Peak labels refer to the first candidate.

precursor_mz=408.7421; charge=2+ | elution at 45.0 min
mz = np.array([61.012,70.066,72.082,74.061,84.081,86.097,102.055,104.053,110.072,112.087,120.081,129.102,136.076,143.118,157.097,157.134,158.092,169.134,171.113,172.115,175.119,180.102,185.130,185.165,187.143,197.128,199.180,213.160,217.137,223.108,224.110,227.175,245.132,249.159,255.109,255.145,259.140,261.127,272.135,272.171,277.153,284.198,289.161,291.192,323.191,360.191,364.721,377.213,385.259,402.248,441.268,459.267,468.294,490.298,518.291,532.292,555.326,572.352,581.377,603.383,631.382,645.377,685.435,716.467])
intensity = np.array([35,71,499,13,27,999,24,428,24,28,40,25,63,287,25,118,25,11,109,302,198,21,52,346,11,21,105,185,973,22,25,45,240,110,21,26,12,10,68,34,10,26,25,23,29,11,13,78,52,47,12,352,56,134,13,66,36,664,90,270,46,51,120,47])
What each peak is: {"imm. L/I": 86.097, "a2": 217.137, "y5": 572.352, "imm. M": 104.053, "y4": 459.267, "internal LG-28": 143.118, "b2": 245.132, "y1": 175.119, "y6": 685.435, "internal LG": 171.113, "internal LL-28": 199.180, "y2-17": 272.135, "y3": 402.248, "internal LL": 227.175, "y5-17": 555.326, "imm. R-17": 112.087, "internal LLG": 284.198, "y2": 289.161, "y1-17": 158.092}
Leading candidate: MLLGINR
Assignment confidence: 99%
Modified residues: none | Calculated mass: 815.4687 Da | Precursor error: +1.1 ppm | Intensity explained: 60% | Bonds covered: 6 of 6 | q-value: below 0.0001 | Precursor neutral mass: 815.470 Da
Probably co-isolated: VLLLTTR (2+), giving b2 213.160, y3 377.213, y4 490.298, y5 603.383, y6 716.467

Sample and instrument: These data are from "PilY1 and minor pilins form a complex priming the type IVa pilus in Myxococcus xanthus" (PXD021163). Material from Myxococcus xanthus DK 1622 was analysed. Experimental condition: strain: DK1622 derivative. Digestion protease: trypsin. Spectra from Q Exactive.